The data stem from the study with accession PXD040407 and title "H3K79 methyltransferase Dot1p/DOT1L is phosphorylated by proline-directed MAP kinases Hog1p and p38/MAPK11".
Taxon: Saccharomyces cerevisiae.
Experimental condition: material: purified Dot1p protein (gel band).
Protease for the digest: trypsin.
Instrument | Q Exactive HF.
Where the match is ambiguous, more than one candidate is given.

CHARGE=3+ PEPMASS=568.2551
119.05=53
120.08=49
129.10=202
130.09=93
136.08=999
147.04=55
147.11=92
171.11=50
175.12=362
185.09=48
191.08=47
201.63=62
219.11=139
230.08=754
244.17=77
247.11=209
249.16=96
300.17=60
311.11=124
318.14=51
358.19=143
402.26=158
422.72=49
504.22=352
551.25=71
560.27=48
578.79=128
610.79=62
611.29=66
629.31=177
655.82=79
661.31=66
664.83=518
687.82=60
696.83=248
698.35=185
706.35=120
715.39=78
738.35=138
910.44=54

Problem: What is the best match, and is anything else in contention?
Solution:
- YM[Oxidation]ATTQM[Oxidation]EPTDARR	very strong

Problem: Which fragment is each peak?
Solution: 175.12 is y1; 402.26 is y3; 201.63 is y3(2+); 715.39 is y6; 358.19 is y6(2+); 422.72 is y7(2+); 560.27 is y9(2+); 610.79 is y10(2+); 661.31 is y11(2+); 696.83 is y12(2+); 311.11 is b2; 698.35 is y6-NH3; 551.25 is y9-H2O(2+); 578.79 is y10-CH4SO(2+); 629.31 is y11-CH4SO(2+); 664.83 is y12-CH4SO(2+); 687.82 is y12-H2O(2+); 247.11 is b2-CH4SO; 318.14 is b3-CH4SO; 136.08 is immonium Y; 611.29 is y10(2+) isotope

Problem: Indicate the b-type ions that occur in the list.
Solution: b2.

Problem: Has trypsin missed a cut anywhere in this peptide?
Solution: After R13; 1 in total.

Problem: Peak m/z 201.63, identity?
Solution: m/z 201.63 is y3(2+): the last 3 residues (ARR), charge 2+.